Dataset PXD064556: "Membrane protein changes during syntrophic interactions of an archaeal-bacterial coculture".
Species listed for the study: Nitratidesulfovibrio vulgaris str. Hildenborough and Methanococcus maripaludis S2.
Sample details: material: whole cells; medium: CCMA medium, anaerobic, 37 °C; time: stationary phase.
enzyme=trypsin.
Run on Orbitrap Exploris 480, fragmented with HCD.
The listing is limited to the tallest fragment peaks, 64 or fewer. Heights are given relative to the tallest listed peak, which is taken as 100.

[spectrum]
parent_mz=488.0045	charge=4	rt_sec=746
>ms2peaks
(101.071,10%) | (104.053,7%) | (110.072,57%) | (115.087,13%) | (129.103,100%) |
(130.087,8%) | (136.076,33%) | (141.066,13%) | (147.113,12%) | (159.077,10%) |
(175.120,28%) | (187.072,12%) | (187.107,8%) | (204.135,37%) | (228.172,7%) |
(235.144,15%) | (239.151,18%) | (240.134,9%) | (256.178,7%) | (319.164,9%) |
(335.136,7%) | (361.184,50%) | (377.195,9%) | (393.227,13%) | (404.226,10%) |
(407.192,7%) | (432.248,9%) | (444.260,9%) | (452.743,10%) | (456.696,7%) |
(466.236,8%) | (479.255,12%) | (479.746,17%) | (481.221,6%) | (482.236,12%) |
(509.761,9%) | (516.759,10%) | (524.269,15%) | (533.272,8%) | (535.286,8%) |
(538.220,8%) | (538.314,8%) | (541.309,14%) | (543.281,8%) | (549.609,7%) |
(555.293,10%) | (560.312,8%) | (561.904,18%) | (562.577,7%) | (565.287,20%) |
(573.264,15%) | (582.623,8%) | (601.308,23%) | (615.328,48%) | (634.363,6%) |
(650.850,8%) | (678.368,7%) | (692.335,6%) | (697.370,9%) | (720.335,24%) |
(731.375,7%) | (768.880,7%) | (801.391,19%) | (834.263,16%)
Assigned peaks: 147.113 y1 +K | 204.135 y2 +G | 319.164 y3 +D | 432.248 y4 +L | 560.312 y5 +Q | 697.370 y6 +H | 466.236 y8++ +AY | 516.759 y9++ +T | 565.287 y10++ +P | 377.195 y10+++ | 555.293 y14+++ | 187.072 b2 +AD | 692.335 b6 | 509.761 b9++ +KPT | 582.623 b15+++ | 129.103 y1-H2O | 130.087 y1-NH3 | 187.107 y2-NH3 | 543.281 y5-NH3 | 159.077 a2 | 407.192 int. KYD | 101.071 immonium Q | 110.072 immonium H | 136.076 immonium Y
Peptide call: ADVKYDKPTAYHQLDGK - firm, 99%
Mods: none | Elemental formula: C87H133N23O28 | Calculated monoisotopic mass: 1947.9690 Da | Share of listed intensity explained: 43% | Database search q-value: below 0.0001 | Protein: DNA-directed RNA polymerase subunit Rpo1N (rpoA1, Q6LXI8) | Measured neutral mass: 1947.989 Da | Residues the ladder does not order: A1-D2, K4-D6, A10-Y11